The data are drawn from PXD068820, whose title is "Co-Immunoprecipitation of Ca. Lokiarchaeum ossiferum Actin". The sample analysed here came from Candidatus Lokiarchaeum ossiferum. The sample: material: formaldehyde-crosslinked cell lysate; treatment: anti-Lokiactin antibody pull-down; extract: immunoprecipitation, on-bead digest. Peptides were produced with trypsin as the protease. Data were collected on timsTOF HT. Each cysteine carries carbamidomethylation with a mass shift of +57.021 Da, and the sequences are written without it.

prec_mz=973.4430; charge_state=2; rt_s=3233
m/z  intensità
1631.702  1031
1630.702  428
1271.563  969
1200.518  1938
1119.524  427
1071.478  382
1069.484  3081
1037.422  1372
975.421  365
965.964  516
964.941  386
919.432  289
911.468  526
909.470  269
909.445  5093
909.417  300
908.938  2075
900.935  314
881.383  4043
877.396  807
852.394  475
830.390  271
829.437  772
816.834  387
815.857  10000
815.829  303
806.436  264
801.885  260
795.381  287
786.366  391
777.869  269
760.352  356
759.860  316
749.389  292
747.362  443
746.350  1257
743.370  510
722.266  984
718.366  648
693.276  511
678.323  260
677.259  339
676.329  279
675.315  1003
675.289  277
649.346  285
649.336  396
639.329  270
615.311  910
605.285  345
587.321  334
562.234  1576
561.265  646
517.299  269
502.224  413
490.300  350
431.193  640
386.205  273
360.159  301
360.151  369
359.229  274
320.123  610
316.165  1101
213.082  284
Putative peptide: AIMPDFAMCPYCGTALK (prob. 0.90)
Calculated mass: 1944.8606 Da; Precursor error: +5.6 ppm; Intensity explained: 64%; Bonds covered: 7 of 16; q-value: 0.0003; Order taken from the database: A1-I2, P4-F6, P10-Y11, C12-K17
Explained peaks:
316.165  b3
431.193  internal-PDFA
562.234  internal-PDFAM
649.336  y6
675.315  b6
722.266  internal-PDFAMC
746.350  b7
795.381  y7-NH3
815.857  y14²⁺
877.396  b8
881.383  y15²⁺
909.445  y8
964.941  prec-NH3²⁺
1037.422  b9
1069.484  y9
1200.518  y10
1271.563  y11
1630.702  y14